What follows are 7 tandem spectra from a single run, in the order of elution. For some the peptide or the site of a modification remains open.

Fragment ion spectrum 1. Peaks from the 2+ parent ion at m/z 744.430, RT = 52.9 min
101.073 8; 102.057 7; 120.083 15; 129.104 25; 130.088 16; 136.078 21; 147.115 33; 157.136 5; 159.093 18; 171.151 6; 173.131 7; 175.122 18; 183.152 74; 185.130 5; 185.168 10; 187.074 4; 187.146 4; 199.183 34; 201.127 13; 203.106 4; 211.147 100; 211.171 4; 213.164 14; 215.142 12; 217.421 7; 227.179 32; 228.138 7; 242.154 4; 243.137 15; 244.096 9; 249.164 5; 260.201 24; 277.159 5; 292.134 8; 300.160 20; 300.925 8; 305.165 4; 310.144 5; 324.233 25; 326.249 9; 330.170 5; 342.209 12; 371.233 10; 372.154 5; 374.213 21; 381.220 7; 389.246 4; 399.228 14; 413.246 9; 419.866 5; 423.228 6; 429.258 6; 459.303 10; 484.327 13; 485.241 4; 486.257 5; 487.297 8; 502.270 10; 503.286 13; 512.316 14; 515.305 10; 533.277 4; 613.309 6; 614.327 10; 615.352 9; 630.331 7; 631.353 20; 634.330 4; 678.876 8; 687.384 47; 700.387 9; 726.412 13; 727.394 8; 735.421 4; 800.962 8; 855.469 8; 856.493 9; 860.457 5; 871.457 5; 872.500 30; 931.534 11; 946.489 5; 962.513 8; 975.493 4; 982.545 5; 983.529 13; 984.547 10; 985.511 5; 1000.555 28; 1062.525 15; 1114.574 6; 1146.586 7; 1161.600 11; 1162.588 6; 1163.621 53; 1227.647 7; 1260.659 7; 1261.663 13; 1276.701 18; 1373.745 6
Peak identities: 211.15 -> b2; 183.15 -> a2; 1163.62 -> y9; 687.38 -> y11^2+; 147.12 -> y1; 872.50 -> y7; 1000.56 -> y8; 129.10 -> y1-18; 324.23 -> b3; 260.20 -> y2; 136.08 -> immonium Y; 374.21 -> PIY internal; 631.35 -> y5; 1276.70 -> y10; 130.09 -> y1-17; 243.14 -> EI internal; 983.53 -> y8-17; 503.29 -> y4; 726.41 -> y6-18; 215.14 -> EI-28 internal; 502.27 -> PIYQ internal; 984.55 -> b8; 371.23 -> y3-18; 614.33 -> y5-17; 459.30 -> a4; 856.49 -> b7; 615.35 -> b5; 244.10 -> NE internal; 101.07 -> immonium Q; 487.30 -> b4; 727.39 -> y6-17; 855.47 -> y7-17; 678.88 -> y11-17^2+; 292.13 -> YQ internal; 630.33 -> y10-17^2+; 1227.65 -> b10; 102.06 -> immonium E; 1146.59 -> y9-17; 1373.75 -> y11; 486.26 -> y4-17; 277.16 -> IY internal; 249.16 -> IY-28 internal; 372.15 -> QNE internal; 982.55 -> y8-18; 242.15 -> QI internal; 533.28 -> IYQQ internal; 735.42 -> precursor-17^2+; 485.24 -> IQNE internal; 389.25 -> y3
Top candidate: LPIYQQIQNEIK as its M+1 isotope
Chance of being right: 99%
Cleavages seen: 10 of 11; Order taken from the database: Q6-I7

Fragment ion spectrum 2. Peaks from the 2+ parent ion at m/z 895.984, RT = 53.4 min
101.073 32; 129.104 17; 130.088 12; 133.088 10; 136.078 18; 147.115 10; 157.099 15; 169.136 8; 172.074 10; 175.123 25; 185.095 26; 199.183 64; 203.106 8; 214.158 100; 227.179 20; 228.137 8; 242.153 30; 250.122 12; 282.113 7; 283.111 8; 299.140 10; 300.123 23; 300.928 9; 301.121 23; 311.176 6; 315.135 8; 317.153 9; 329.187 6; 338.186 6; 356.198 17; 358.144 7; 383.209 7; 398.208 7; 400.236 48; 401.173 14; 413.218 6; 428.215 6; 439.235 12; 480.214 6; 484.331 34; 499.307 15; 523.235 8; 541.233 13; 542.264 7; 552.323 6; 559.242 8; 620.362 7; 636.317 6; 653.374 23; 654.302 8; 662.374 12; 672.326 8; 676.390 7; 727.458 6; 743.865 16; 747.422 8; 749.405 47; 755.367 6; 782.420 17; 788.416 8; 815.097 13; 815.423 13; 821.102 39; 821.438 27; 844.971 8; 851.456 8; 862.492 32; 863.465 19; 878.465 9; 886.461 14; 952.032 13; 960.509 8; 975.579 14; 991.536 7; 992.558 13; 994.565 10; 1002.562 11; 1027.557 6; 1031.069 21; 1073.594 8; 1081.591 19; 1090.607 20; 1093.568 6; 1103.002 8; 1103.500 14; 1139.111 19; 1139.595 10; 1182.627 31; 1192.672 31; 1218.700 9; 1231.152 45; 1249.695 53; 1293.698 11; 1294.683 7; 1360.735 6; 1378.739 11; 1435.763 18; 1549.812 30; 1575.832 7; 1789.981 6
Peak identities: 214.16 -> a2; 1249.70 -> y11; 101.07 -> a1; 1192.67 -> y10; 1549.81 -> y14; 242.15 -> b2; 175.12 -> y1; 653.37 -> y5; 1435.76 -> y13; 136.08 -> immonium Y; 782.42 -> y6; 356.20 -> b3; 439.24 -> y3; 1378.74 -> y12; 994.57 -> y8; 878.47 -> y7-17; 542.26 -> b5; 991.54 -> b10-18; 413.22 -> b4; 1360.74 -> y12-18; 338.19 -> y2; 552.32 -> y4
Top candidate: [Carbamidomethyl]-AINGEGPTVIETLTYR
Chance of being right: 70%

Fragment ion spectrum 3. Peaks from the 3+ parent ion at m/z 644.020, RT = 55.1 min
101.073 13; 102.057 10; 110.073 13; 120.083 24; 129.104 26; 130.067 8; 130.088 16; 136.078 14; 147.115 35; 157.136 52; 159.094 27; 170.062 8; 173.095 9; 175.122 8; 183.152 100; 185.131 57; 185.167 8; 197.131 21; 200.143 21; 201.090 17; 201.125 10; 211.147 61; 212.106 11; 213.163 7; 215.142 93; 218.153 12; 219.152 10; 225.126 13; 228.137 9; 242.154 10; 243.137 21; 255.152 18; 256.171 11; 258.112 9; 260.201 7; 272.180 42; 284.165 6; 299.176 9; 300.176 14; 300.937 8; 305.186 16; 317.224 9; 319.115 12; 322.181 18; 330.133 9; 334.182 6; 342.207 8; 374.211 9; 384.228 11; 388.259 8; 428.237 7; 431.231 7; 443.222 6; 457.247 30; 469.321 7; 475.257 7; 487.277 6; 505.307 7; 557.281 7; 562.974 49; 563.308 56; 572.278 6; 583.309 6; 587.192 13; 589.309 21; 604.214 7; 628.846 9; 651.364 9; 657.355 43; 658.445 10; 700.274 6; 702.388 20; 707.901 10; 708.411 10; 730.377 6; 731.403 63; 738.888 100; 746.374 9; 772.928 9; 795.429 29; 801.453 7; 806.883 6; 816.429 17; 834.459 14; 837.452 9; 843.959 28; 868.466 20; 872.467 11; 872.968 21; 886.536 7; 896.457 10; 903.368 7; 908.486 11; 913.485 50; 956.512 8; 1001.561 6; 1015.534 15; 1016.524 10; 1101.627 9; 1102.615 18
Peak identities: 738.89 -> y13^2+; 215.14 -> a2; 731.40 -> y7; 563.31 -> y15^3+ M+1; 562.97 -> y15^3+; 657.36 -> y12^2+; 147.12 -> y1; 795.43 -> y14^2+; 843.96 -> y15^2+; 129.10 -> y1-18; 120.08 -> immonium F; 243.14 -> b2; 868.47 -> y8; 322.18 -> b3-18; 305.19 -> y3; 130.09 -> y1-17; 1015.53 -> y9; 136.08 -> immonium Y; 110.07 -> immonium H; 101.07 -> immonium Q; 225.13 -> b2-18; 102.06 -> a1; 201.13 -> y4-17^2+; 374.21 -> PLY internal; 299.18 -> GLQ internal; 628.85 -> y11^2+; 505.31 -> y5; 334.18 -> LYG internal; 730.38 -> y13-17^2+
Top candidate: ELPLYGLQFHPESIGTK as its M+1 isotope
Chance of being right: 99%
Cleavages seen: 11 of 16; Order taken from the database: E1-L2, L7-Q8, P11-E12, S13-I14, G15-T16

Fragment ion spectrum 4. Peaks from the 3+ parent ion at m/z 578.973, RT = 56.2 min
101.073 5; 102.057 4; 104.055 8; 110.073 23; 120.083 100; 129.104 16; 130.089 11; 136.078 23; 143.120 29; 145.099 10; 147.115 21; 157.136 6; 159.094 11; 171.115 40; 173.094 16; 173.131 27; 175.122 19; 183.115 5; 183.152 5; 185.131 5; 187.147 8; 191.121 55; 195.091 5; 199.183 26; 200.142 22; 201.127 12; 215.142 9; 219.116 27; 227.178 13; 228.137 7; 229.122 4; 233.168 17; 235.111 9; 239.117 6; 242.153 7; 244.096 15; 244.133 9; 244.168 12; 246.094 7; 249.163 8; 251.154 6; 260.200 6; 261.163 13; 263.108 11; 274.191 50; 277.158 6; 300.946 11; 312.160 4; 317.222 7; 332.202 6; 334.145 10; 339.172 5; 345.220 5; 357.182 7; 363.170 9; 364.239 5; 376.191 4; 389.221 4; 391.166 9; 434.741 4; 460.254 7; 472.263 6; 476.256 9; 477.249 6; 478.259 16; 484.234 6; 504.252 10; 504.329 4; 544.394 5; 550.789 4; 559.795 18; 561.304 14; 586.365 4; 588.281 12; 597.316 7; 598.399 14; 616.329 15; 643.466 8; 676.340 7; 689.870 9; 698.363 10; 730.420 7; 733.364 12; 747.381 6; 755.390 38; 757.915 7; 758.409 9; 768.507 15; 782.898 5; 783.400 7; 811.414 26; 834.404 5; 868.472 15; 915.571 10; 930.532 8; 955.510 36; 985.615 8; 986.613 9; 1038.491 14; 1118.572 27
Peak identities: 120.08 -> immonium F; 171.12 -> b2; 755.39 -> y6; 955.51 -> y8; 143.12 -> a2; 1118.57 -> y9; 811.41 -> y14^2+; 136.08 -> immonium Y; 110.07 -> immonium H; 175.12 -> y1; 559.80 -> y9^2+; 478.26 -> y8^2+; 244.10 -> GAD internal; 868.47 -> y7; 616.33 -> y10^2+; 698.36 -> y5; 334.15 -> ADF internal; 504.25 -> b5; 689.87 -> y11^2+; 476.26 -> a5; 391.17 -> GADF internal; 242.15 -> b3; 783.40 -> y13^2+ M+1; 597.32 -> y4; 357.18 -> b4; 747.38 -> y12^2+; 484.23 -> y3; 339.17 -> b4-18; 782.90 -> y13^2+; 376.19 -> DFL internal; 434.74 -> y7^2+; 550.79 -> y9-18^2+
Top candidate: IGADFLYSLGTLH[Carbamidomethyl]DR
Chance of being right: 70%
Other candidates: IGADFLYSLGTLHD[Carbamidomethyl]R (confidence 5%)
Positional isomers that this scan does not fully resolve.

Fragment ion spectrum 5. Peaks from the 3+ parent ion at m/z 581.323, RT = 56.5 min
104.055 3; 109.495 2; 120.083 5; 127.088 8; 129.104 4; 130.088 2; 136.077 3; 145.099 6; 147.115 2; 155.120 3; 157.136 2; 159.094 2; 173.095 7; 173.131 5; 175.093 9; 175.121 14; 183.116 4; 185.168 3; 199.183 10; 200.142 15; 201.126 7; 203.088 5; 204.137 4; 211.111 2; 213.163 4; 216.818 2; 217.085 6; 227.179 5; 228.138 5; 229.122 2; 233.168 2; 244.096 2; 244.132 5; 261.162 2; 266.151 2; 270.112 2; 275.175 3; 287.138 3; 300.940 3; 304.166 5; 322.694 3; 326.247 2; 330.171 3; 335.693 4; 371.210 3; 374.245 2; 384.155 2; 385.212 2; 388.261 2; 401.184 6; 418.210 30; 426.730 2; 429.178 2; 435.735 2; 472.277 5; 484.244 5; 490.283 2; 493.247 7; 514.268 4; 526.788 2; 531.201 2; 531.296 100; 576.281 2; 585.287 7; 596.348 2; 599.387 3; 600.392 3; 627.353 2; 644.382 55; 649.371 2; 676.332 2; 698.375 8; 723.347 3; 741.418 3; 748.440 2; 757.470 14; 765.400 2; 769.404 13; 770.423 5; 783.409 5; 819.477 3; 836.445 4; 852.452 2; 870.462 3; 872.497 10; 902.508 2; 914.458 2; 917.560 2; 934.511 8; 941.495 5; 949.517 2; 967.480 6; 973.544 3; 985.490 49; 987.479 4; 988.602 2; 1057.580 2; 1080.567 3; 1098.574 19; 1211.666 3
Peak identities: 531.30 -> y4; 644.38 -> y5; 985.49 -> b9; 418.21 -> y3; 1098.57 -> b10; 200.14 -> IN-28 internal; 757.47 -> y6; 175.12 -> y1; 872.50 -> y7; 199.18 -> LI-28 internal; 698.38 -> b6; 173.10 -> AT internal; 201.13 -> DL-28 internal; 585.29 -> b5; 493.25 -> b9^2+; 217.09 -> TD internal; 145.10 -> AT-28 internal; 401.18 -> y3-17; 967.48 -> b9-18; 304.17 -> y2; 228.14 -> IN internal; 227.18 -> LI internal; 484.24 -> b9-18^2+; 183.12 -> D[Dehydrated]L-28 internal; 514.27 -> y4-17; 1080.57 -> b10-18; 1211.67 -> b11; 973.54 -> y8; 870.46 -> b8; 330.17 -> TDL internal; 287.14 -> y2-17; 104.06 -> immonium M; 322.69 -> y5^2+; 229.12 -> DL internal; 244.10 -> NE internal; 435.74 -> b8^2+; 266.15 -> y4^2+; 627.35 -> y5-17; 385.21 -> b7^2+; 426.73 -> b8-18^2+; 852.45 -> b8-18; 211.11 -> D[Dehydrated]L internal
Top candidate: AM[Oxidation]LRD[Dehydrated]LATDLIINER
Chance of being right: 85%
Cleavages seen: 10 of 14; Order taken from the database: A1-D5

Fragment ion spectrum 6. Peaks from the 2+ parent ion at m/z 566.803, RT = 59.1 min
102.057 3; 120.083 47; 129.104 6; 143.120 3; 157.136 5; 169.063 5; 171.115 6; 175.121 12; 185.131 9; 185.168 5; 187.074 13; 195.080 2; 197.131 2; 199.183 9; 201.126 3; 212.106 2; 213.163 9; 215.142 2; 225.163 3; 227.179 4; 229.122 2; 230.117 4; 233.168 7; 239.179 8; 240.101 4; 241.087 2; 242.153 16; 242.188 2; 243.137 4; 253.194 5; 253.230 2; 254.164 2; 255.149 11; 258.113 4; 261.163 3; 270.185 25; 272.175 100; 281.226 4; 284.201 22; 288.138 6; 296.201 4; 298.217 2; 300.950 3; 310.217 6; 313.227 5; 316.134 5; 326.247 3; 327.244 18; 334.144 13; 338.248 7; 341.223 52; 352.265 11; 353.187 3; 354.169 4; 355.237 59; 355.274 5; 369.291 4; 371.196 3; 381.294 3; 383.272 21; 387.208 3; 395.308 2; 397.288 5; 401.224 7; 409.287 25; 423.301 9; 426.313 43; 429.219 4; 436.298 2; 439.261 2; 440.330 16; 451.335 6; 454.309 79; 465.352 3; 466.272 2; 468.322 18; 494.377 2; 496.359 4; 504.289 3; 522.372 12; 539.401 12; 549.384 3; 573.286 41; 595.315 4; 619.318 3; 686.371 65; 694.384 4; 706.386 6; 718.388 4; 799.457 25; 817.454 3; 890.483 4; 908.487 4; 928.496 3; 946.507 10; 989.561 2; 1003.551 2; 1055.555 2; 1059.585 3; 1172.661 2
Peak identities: 272.18 -> y2; 686.37 -> y6; 120.08 -> immonium F; 573.29 -> y5; 799.46 -> y7; 334.14 -> b3; 187.07 -> b2; 175.12 -> y1; 255.15 -> y2-17; 316.13 -> b3-18; 169.06 -> b2-18; 429.22 -> b4-18; 102.06 -> a1; 254.16 -> y2-18; 1003.55 -> y9
Top candidate: EGFLLD[Dehydrated]GFPR
Chance of being right: 85%
Cleavages seen: 7 of 9; Order taken from the database: D6-F8

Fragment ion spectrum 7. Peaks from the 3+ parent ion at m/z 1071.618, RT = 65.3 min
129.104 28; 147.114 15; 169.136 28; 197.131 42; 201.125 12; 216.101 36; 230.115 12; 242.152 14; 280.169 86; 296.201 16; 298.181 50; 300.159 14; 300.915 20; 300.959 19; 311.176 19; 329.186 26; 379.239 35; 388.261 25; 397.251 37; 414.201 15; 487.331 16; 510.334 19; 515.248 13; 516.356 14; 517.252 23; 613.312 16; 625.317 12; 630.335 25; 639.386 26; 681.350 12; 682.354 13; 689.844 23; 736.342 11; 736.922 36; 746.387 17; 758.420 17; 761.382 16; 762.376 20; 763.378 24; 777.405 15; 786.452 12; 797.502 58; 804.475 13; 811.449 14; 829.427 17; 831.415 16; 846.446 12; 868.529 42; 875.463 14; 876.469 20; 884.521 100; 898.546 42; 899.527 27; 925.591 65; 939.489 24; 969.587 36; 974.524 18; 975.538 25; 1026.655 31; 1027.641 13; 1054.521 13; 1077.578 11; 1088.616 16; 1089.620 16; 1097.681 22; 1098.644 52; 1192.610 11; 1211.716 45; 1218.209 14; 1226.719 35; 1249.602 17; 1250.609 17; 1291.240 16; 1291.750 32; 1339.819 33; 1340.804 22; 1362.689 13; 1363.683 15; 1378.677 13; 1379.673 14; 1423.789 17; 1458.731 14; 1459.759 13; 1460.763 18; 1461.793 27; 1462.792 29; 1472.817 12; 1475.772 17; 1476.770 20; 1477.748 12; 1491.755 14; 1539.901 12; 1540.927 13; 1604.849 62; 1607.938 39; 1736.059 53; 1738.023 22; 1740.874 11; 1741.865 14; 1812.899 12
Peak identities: 925.59 -> y8; 1736.06 -> y16; 868.53 -> y16^2+; 1226.72 -> y11; 1339.82 -> y12; 1291.75 -> y24^2+ M+1; 129.10 -> a2; 630.34 -> b6; 517.25 -> b5; 1097.68 -> y10; 1476.77 -> b14 M+1; 1250.61 -> b12 M+1; 1475.77 -> b14; 1249.60 -> b12; 613.31 -> b6-17; 1291.24 -> y24^2+; 1363.68 -> b13 M+1; 777.41 -> b7; 147.11 -> y1; 516.36 -> y4; 1362.69 -> b13
Top candidate: VGMTQIFTANGELIPVTVIEATPNVVLQKK as its M+2 isotope
Chance of being right: 90%
Cleavages seen: 12 of 29; Order taken from the database: V1-Q5, T8-E12, P15-V18, A21-T22, P23-V26, L27-K29

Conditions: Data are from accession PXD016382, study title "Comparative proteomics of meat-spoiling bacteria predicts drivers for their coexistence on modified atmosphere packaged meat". Sample details: material: bacterial cells; medium: meat simulation medium; time: exponential growth phase. Digestion protease: trypsin. Note that the data were acquired on Q Exactive HF-X with HCD fragmentation.